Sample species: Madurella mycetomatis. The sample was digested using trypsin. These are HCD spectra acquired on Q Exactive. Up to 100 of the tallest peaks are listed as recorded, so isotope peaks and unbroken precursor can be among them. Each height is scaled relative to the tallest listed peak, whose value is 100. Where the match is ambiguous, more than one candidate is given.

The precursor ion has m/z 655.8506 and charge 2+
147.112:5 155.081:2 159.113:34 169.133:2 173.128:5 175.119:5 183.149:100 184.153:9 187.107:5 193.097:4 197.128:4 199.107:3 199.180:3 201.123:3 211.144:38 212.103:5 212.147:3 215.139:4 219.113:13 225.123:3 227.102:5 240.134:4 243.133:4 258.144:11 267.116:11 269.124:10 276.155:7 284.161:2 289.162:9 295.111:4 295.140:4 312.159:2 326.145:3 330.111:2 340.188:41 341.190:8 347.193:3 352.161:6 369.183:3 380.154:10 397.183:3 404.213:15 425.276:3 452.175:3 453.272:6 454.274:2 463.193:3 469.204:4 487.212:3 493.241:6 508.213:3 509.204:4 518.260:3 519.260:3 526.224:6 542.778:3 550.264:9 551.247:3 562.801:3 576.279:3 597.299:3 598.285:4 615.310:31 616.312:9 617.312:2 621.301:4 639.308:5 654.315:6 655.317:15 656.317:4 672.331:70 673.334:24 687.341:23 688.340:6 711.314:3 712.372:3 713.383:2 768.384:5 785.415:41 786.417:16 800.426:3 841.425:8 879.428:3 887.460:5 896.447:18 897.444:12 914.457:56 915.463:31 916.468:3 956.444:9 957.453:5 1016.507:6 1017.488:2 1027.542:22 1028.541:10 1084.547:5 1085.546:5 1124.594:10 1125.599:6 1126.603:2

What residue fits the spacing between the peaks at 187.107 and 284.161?
The gap equals 97.054 and corresponds to proline (P), which has a residue mass of 97.053.

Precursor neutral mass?
Evaluating 2 × (m/z − 1.00728) gives 1309.687 Da.

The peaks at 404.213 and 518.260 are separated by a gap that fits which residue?
Subtraction gives 114.047, which matches the residue mass of asparagine (N) (114.043).

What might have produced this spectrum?
SVPIELGPNGAEK 99%

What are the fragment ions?
147.112 y1, 155.081 internal-GP, 159.113 a2, 169.133 internal-VP-CO, 183.149 internal-PI-CO, 184.153 internal-PI-CO iso1, 187.107 b2, 197.128 internal-VP, 211.144 internal-PI, 212.103 internal-PN, 212.147 internal-PI iso1, 215.139 internal-IE-CO, 225.123 internal-IE-H2O, 243.133 internal-IE, 258.144 y2-H2O, 269.124 internal-GPN, 276.155 y2, 284.161 b3, 326.145 internal-GPNG, 340.188 internal-PIE, 341.190 internal-PIE iso1, 347.193 y3, 404.213 y4, 453.272 internal-PIEL, 454.274 internal-PIEL iso1, 469.204 internal-PNGAE, 518.260 y5, 562.801 y11^2+, 597.299 y6-H2O, 598.285 y6-NH3, 615.310 y6, 616.312 y6 iso1, 617.312 y6 iso2, 672.331 y7, 673.334 y7 iso1, 768.384 y8-NH3, 785.415 y8, 786.417 y8 iso1, 896.447 y9-H2O, 897.444 y9-H2O iso1, 914.457 y9, 915.463 y9 iso1, 916.468 y9 iso2, 1027.542 y10, 1028.541 y10 iso1, 1124.594 y11, 1125.599 y11 iso1, 1126.603 y11 iso2